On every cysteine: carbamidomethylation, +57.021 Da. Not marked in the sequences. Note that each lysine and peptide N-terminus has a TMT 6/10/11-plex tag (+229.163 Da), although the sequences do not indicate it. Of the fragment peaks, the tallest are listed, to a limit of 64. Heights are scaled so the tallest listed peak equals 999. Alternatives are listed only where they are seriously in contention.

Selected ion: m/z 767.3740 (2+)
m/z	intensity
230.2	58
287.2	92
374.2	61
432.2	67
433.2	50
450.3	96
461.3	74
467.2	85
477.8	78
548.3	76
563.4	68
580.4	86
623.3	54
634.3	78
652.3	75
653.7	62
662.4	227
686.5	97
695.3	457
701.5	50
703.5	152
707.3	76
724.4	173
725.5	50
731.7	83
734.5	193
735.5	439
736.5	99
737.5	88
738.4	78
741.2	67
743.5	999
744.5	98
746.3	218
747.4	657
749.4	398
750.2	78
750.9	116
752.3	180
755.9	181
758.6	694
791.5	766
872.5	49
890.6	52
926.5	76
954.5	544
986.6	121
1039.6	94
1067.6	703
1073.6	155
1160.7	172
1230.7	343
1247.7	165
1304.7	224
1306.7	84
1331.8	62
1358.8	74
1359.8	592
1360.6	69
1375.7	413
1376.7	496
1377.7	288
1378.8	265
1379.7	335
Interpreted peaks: 467.2 [y3 +YER], 580.4 [y4 +L], 743.5 [y5 +Y], 872.5 [y6 +E], 986.6 [y7 +N], 1073.6 [y8 +S], 1160.7 [y9 +S], 1247.7 [y10 +S], 374.2 [b2 +GS], 461.3 [b3 +S], 548.3 [b4 +S], 662.4 [b5 +N], 791.5 [b6 +E], 954.5 [b7 +Y], 1067.6 [b8 +L], 1230.7 [b9 +Y], 1359.8 [b10 +E], 450.3 [y3-NH3], 563.4 [y4-NH3], 926.5 [a7], 1039.6 [a8], 1331.8 [a10], 287.2 [b1 or y2-NH3], 758.6 [parent-H2O++], 744.5 [y5 iso1], 1360.6 [b10 iso1]
First choice: GSSSNEYLYER
Conf.: very strong
Mods: only the fixed ones; Bonds covered: 10 of 10; Protein match: Tetratricopeptide repeat protein 28 (TTC28, Q96AY4); Neutral mass: 1532.733 Da; Order taken from the database: none

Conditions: organism=Homo sapiens. Sample conditions: run type: fraction series; strain: Jurkat; material: cells; health: T-cell acute lymphoblastic leukemia cell line; time: 4 hours; tmt channels: vehicle (DMSO) x3, ALV1 1 µM, ALV2 1 µM; fraction: 18. Proteins were subjected to digestion with trypsin. Spectra were acquired by CID fragmentation; the instrument was Orbitrap Fusion Lumos. Fragment tolerance: 0.5 m/z.